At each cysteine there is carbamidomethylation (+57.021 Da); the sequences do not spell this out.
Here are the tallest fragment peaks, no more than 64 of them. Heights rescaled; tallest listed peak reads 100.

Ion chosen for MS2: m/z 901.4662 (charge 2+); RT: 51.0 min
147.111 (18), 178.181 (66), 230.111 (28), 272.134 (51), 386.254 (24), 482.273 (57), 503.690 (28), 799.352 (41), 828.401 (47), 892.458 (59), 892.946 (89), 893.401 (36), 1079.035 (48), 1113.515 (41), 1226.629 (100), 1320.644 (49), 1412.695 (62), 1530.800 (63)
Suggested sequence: RDPLPYGQVSLWNEK
Confidence: 0.90
Modifications: none | Chemical formula: C82H124N22O24 | Measured neutral mass: 1800.918 Da | Order taken from the database: R1-D2, P3-L4, P5-L11, N13-E14
Labelled peaks:
147.111 18 y1
178.181 66 unassigned
230.111 28 unassigned
272.134 51 b2
386.254 24 unassigned
482.273 57 b4
503.690 28 unassigned
799.352 41 unassigned
828.401 47 b14^2+
892.458 59 parent-H2O^2+
892.946 89 parent-NH3^2+
893.401 36 unassigned
1079.035 48 unassigned
1113.515 41 unassigned
1226.629 100 b11
1320.644 49 y11
1412.695 62 b12
1530.800 63 y13

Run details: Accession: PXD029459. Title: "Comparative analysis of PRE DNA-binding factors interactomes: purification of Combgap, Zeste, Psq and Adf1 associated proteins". Sample from Drosophila melanogaster. Experimental condition: strain: S2 cells; material: nuclear extract; extract: immunoprecipitation eluate. Proteolysis was carried out with trypsin. Instrument = Orbitrap Fusion Lumos.